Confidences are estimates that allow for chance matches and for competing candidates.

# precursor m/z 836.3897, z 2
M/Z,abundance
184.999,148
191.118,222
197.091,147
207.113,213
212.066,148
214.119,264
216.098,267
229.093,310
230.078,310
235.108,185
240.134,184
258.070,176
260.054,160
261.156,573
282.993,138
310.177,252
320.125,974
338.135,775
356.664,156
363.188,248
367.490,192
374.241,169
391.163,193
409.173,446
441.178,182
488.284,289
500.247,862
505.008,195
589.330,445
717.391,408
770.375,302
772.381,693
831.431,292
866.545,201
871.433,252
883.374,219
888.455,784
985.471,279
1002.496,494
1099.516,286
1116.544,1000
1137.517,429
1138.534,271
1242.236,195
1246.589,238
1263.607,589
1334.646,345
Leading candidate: SSYAFNNGNGATNLNK
P(correct): 0.99
Mods: none | Molecular formula: C70H106N22O26 | Monoisotopic mass: 1670.7649 Da | Precursor error: -0.0 ppm | Share of listed intensity explained: 61% | Source protein: Deadenylation-dependent mRNA-decapping factor PAT1 (PAT1, P25644) | Residues: 456-471 | Organism: Saccharomyces cerevisiae | Measured neutral mass: 1670.765 Da
Interpreted peaks:
207.113	int. YA-CO
216.098	int. TN
229.093	int. NN
235.108	int. YA
261.156	y2
320.125	b3-H2O
338.135	b3
374.241	y3
391.163	b4-H2O
409.173	b4
488.284	y4
589.330	y5
717.391	y7
831.431	y8
871.433	y9-NH3
888.455	y9
985.471	y10-NH3
1002.496	y10
1099.516	y11-NH3
1116.544	y11
1246.589	y12-NH3
1263.607	y12
1334.646	y13

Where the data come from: Species sampled: Saccharomyces cerevisiae. Conditions of this sample: material: affinity pull-down eluate. The proteins had been digested by trypsin. Instrument = Orbitrap Fusion Lumos. Fragment m/z values are singly charged equivalents where a charge could be assigned, and as recorded otherwise.